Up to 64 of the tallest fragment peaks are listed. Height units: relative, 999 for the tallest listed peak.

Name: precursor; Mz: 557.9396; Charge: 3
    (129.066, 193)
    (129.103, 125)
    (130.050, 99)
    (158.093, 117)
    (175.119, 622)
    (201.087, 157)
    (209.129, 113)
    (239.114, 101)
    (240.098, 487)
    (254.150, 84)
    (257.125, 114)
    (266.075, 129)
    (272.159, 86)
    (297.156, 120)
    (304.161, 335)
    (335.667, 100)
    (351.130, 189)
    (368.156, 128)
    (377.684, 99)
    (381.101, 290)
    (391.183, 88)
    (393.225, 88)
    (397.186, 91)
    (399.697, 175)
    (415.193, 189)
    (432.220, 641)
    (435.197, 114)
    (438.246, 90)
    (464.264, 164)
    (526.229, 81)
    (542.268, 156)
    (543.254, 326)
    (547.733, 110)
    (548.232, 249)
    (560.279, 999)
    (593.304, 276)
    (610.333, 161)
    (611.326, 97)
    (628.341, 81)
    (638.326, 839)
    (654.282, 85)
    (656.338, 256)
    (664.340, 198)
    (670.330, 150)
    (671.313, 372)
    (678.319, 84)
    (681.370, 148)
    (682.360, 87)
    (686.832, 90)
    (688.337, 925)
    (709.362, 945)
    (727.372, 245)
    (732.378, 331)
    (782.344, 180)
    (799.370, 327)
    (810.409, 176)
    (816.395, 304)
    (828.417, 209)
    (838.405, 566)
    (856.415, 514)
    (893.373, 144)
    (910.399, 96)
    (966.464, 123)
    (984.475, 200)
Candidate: (cam)-EIRAEAEQQQQER
Confidence in the match: low, 45%
Alternatives: E(cam)IRAEAEQQQQER (very low, 15%)
The fragments leave the site open.
Assigned peaks, taking the likeliest candidate:
560.279	y4
709.362	b6-H2O
688.337	y5
638.326	b5-H2O
432.220	y3
175.119	y1
838.405	b7-H2O
856.415	b7
671.313	y5-NH3
304.161	y2
799.370	y6-NH3
543.254	y4-NH3
816.395	y6
656.338	b5
727.372	b6
828.417	a7
984.475	b8
415.193	y3-NH3
399.697	y6-H2O++
201.087	int. AE
542.268	y4-H2O
670.330	y5-H2O
966.464	b8-H2O
158.093	y1-NH3
257.125	int. QQ
335.667	y5-H2O++
686.832	y11++
438.246	b3-H2O
272.159	a2
678.319	y11-NH3++
628.341	a5

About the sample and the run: The sample derives from Homo sapiens. Proteolysis: trypsin. Acquired on Q Exactive with HCD.